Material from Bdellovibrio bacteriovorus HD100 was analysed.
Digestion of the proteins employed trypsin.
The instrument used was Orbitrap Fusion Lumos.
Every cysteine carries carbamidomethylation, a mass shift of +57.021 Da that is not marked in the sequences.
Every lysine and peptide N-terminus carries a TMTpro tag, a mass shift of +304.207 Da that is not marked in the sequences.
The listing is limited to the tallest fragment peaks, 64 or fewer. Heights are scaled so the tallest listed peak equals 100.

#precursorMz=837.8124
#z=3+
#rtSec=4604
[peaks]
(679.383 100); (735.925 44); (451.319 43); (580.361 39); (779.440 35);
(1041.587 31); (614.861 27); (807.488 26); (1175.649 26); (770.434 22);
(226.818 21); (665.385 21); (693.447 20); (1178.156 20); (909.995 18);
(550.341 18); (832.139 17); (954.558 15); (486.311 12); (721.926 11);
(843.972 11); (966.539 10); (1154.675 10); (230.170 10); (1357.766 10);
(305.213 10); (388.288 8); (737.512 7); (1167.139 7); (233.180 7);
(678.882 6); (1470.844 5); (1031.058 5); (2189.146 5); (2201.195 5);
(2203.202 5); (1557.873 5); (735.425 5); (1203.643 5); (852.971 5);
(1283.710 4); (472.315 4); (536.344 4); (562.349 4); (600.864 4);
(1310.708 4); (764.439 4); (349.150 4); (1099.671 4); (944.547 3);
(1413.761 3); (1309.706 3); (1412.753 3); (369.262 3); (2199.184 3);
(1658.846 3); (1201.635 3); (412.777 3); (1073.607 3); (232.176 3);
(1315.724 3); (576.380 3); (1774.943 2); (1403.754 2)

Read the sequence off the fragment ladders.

From precursor m/z 837.8124 and charge 3+, the neutral mass comes to 2510.415 Da.

Starting from water plus a proton (19.018), the y series reads from the C-terminus:
y1 451.319: +432.301 = K(+304.21)
y2 580.361: +129.042 = E
y3 693.447: +113.086 = L/I
y4 807.488: +114.041 = N
y5 954.558: +147.070 = F
y6 1041.587: +87.029 = S
y7 1154.675: +113.088 = L/I
y8 1283.710: +129.035 = E
y9 1412.753: +129.043 = E
MH+ - last y ion: 1098.67 = a gap, not read here

The b series is read from the N-terminus and starts from a proton (1.007):
b1 737.512: +736.505 = K(+304.21) with the terminal +304.21
b ion 1099.671: +362.159 = a gap, not read here
b ion 1357.766: +258.095 = tentatively E + E
b ion 1470.844: +113.078 = L/I
b ion 1557.873: +87.029 = S

That gives K(362.159 Da)EELSFNLEK; these steps do not settle the rest. Each L may be isoleucine.

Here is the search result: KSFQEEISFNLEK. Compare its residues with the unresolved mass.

Gap 362.159 -> SFQ (362.159)
Peptide mass: 2510.420 Da (calculated).

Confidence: very strong
Explained peaks:
- 451.319: y(1)
- 580.361: y(2)
- 693.447: y(3)
- 807.488: y(4)
- 954.558: y(5)
- 1041.587: y(6)
- 1154.675: y(7)
- 1283.710: y(8)
- 1412.753: y(9)
- 737.512: b(1)
- 369.262: b(1)++
- 412.777: b(2)++
- 486.311: b(3)++
- 1099.671: b(4)
- 550.341: b(4)++
- 614.861: b(5)++
- 1357.766: b(6)
- 679.383: b(6)++
- 1470.844: b(7)
- 735.925: b(7)++
- 1557.873: b(8)
- 779.440: b(8)++
- 852.971: b(9)++
- 909.995: b(10)++
- 966.539: b(11)++
- 1031.058: b(12)++
- 562.349: y(2)-H2O
- 770.434: b(8)-H2O++
- 843.972: b(9)-H2O++
- 832.139: p-NH3+++
- 349.150: SFN internal
- 305.213: whole tag
- 1413.761: y(9) isotope